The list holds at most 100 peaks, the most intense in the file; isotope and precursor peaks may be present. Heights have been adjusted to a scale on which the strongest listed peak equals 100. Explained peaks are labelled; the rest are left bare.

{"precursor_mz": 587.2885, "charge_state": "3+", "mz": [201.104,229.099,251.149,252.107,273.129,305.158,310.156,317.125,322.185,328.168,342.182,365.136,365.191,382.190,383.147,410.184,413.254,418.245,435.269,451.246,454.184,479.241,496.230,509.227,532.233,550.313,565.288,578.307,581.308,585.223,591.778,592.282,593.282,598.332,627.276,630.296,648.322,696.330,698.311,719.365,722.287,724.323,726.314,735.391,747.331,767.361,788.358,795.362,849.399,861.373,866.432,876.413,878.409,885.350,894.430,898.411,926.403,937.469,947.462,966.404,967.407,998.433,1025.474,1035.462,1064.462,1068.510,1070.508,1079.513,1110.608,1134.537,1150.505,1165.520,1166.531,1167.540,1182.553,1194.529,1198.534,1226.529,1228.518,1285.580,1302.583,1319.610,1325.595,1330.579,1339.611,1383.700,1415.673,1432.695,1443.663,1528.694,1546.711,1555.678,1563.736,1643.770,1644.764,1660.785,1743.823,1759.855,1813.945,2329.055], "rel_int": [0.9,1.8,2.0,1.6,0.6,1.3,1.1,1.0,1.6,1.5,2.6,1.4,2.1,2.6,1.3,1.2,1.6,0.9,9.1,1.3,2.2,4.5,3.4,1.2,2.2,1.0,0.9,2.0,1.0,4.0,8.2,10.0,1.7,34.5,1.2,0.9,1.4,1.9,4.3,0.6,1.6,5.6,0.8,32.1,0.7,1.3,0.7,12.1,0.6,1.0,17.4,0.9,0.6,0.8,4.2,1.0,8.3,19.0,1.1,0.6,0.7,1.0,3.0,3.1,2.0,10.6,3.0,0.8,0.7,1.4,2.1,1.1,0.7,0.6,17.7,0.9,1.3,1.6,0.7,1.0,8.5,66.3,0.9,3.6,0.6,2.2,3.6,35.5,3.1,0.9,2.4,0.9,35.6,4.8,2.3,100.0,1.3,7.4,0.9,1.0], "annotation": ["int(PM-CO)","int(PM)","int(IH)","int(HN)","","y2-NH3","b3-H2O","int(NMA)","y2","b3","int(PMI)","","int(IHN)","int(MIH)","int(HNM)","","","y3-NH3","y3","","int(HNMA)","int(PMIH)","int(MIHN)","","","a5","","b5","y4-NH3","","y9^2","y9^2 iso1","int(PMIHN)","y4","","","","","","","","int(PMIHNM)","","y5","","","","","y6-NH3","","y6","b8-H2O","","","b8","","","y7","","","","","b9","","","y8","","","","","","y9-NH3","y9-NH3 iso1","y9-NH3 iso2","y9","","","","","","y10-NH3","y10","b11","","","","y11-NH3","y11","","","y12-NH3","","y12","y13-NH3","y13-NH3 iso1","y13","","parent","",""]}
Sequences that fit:
* VPMIHNMAMHYLFR: 99%
Modifications: none
Monoisotopic mass: 1758.8520 Da
Precursor error: -4.8 ppm
Bonds covered: 12 of 13
Species: Mus musculus

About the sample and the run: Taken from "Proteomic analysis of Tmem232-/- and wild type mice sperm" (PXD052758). Organism(s): Mus musculus. Experimental condition: material: sperm from caudal epididymis; time: 8 weeks old; multiplexed genotypes: Tmem232 knockout and wild type. The protease here was trypsin. The data come from timsTOF Pro. Fragments with a clear isotope pattern were recalculated as singly charged ions.